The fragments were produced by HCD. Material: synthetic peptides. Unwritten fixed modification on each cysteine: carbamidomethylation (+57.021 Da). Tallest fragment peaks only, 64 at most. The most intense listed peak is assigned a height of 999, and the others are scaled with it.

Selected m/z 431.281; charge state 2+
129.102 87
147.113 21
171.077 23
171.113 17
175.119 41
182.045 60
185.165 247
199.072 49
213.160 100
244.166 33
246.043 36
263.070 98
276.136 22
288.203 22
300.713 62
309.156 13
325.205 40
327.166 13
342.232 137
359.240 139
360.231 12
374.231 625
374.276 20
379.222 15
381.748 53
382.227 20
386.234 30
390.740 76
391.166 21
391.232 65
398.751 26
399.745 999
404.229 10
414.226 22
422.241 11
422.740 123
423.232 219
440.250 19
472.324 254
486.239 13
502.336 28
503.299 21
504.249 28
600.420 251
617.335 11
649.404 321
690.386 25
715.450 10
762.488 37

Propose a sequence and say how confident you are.
VIFQKVK 95%

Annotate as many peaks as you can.
y1-H2O 129.102; y1 147.113; a2 185.165; b2 213.160; y5++ 325.205; b3 360.231; y3 374.276; y6++ 381.748; y4 502.336; y5 649.404; b6 715.450; y6 762.488

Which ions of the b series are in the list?
b2, b3 and b6.